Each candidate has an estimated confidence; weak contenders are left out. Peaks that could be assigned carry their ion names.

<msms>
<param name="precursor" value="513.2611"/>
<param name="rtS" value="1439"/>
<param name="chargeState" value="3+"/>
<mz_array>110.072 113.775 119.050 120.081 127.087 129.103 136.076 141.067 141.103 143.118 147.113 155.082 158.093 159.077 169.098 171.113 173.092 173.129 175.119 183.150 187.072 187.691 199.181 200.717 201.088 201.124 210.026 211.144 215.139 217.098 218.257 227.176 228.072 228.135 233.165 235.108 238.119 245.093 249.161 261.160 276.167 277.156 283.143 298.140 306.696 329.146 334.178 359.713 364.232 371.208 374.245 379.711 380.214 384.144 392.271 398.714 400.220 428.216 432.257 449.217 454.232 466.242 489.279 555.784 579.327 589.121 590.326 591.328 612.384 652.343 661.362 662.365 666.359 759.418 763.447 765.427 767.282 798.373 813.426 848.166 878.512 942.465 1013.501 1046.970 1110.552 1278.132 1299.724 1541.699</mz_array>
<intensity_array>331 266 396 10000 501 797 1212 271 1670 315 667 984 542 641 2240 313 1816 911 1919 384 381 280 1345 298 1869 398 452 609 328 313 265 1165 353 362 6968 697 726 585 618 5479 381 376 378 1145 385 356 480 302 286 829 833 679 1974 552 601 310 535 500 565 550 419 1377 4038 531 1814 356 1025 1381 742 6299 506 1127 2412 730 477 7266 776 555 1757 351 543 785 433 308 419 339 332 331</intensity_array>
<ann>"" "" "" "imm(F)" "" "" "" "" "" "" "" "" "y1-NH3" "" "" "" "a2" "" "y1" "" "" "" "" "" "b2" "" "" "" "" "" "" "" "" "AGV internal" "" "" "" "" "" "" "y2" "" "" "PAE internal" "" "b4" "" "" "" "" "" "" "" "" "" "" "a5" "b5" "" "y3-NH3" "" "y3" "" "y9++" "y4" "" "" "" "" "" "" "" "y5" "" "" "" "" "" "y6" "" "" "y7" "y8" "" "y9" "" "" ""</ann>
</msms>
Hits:
1. AEAGVPAEFSIW[Trp->Kynurenin]TR | 90%
Mods: oxidation to kynurenine on W12
Molecular formula: C69H104N18O22
Calculated monoisotopic mass: 1536.7573 Da
Matched intensity: 30%
Bond coverage: 11 of 13
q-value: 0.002
Protein: Filamin-A (FLNA, P21333)
Location: 2251-2264
Precursor neutral mass: 1536.761 Da

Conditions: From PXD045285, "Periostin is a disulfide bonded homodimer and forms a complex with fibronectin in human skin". Organism of origin: Homo sapiens. Proteins separated by SDS-PAGE (silver-stained, non-reduced complexes); gel bands excised and digested in-gel with trypsin; LC-MS/MS on Orbitrap Eclipse to identify proteins and disulfide-linked peptides. Sample details: material: skin; fraction: lower gel band. The protease here was trypsin. Instrument: Orbitrap Eclipse (fragmentation by HCD).